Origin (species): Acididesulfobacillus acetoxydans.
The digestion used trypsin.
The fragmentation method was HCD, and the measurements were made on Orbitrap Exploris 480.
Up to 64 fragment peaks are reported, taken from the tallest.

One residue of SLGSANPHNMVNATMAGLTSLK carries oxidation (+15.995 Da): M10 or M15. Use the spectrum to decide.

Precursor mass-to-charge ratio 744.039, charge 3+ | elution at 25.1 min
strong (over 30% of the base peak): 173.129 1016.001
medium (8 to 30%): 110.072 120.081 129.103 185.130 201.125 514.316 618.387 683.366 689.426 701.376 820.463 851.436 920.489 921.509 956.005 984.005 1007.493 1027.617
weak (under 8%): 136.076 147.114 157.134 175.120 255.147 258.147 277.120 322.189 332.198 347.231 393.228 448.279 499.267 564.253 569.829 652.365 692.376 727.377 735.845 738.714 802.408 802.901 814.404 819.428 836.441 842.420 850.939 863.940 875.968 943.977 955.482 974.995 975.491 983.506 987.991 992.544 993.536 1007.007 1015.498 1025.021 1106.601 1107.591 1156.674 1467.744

The modification is located at M10, i.e. SLGSANPHNM[Oxidation]VNATMAGLTSLK. y8 at 820.463, y9 at 921.509 and y11 at 1106.601 will fit M10 but will not fit M15.

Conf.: high, 99%
Marked peaks: 147.114 = y1; 347.231 = y3; 448.279 = y4; 618.387 = y6; 689.426 = y7; 820.463 = y8; 921.509 = y9; 992.544 = y10; 1106.601 = y11; 802.408 = y15^2; 850.939 = y16^2; 1015.498 = y20^2; 201.125 = b2; 258.147 = b3; 129.103 = y1-H2O; 842.420 = y16-NH3^2; 983.506 = y20-CH4SO^2; 173.129 = a2; 110.072 = imm. H